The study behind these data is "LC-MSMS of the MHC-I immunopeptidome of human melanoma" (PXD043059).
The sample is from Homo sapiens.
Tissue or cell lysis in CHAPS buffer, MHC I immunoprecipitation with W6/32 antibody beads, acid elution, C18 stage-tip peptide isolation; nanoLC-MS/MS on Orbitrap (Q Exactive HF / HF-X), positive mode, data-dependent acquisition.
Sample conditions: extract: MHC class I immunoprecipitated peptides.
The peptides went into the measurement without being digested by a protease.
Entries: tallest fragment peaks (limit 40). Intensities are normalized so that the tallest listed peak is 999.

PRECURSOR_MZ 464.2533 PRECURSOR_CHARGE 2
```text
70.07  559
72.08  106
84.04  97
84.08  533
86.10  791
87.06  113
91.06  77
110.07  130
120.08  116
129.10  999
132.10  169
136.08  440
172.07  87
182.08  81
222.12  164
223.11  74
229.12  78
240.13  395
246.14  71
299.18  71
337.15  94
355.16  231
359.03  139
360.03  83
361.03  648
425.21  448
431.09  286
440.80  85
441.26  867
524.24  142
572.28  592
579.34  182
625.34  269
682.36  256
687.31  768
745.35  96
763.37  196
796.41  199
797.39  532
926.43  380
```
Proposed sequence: RVANPSGNL, 99%
Calculated monoisotopic mass: 926.4934 Da
Precursor error: -1.4 ppm
Bonds covered: 4 of 8
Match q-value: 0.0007
Source protein: Filamin-A (FLNA, P21333)
Protein's organism: Homo sapiens
Precursor neutral mass: 926.492 Da
Order not shown by the fragments: R1-N4, P5-S6
Matched peaks: 132.10: y(1); 246.14: y(2); 441.26: b(4); 625.34: b(6); 682.36: b(7); 796.41: b(8); 229.12: y(2)-NH3; 70.07: immonium P; 72.08: immonium V; 86.10: immonium L/I; 87.06: immonium N